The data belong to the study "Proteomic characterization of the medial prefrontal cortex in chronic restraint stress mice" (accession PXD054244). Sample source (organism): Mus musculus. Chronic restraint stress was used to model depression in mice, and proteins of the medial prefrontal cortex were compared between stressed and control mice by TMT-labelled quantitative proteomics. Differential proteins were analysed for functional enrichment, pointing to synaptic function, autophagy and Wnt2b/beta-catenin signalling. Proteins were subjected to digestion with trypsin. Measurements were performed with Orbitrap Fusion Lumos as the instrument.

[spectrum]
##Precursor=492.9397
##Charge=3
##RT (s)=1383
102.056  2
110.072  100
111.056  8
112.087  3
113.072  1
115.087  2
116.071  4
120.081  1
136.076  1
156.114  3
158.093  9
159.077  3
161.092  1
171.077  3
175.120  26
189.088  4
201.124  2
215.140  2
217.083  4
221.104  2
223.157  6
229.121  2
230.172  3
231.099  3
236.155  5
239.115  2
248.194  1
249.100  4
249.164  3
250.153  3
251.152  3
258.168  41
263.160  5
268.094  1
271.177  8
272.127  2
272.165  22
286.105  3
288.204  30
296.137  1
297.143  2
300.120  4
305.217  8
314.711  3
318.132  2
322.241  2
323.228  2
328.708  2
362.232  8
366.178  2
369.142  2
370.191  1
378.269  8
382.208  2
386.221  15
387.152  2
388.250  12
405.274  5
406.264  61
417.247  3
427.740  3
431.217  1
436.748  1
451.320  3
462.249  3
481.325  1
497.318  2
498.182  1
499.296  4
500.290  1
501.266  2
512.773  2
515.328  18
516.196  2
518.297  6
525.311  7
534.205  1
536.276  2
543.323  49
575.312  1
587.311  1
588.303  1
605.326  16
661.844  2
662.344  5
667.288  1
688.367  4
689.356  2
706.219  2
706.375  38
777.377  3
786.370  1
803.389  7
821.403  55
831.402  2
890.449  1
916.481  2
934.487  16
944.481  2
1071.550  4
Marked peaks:
102.06,imm(E)
110.07,imm(H)
112.09,imm(R-NH3)
158.09,y1-NH3+
161.09,int. TS-CO
171.08,int. TS-H2O
175.12,y1+
189.09,int. TS
201.12,int. ID-CO
217.08,int. DT
223.16,int. HI-CO
229.12,int. ID
231.10,int. TE
251.15,int. HI
263.16,b2-H2O++
271.18,y2-NH3+
272.17,b2++
288.20,y2+
300.12,int. STE-H2O
305.22,cleaved tag
318.13,int. STE
328.71,b3++
366.18,int. HID
378.27,a1+
386.22,b4++
406.26,b1+
417.25,y3+
427.74,b5-H2O++
431.22,int. STEL
436.75,b5++
500.29,y4-H2O+
501.27,y4-NH3+
515.33,a2+
518.30,y4+
525.31,b2-H2O+
536.28,y9++
543.32,b2+
588.30,y5-NH3+
605.33,y5+
688.37,y6-H2O+
689.36,y6-NH3+
706.38,y6+
803.39,y7-H2O+
821.40,y7+
916.48,y8-H2O+
934.49,y8+
1071.55,y9+
Top hit: [TMTpro]-THIDTSTELR (secure)
Modifications: a TMTpro tag on the N-terminus | Molecular formula: C56[13C]7H106N16[15N]2O22 | Precursor mass error: +4.6 ppm | Matched intensity: 76% | Cleavages seen: 9 of 9 | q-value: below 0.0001 | Protein: Liprin-alpha-2 (Ppfia2, Q8BSS9) | Protein positions: 547-556 | Protein's organism: Mus musculus | Residues whose order the peaks leave open: none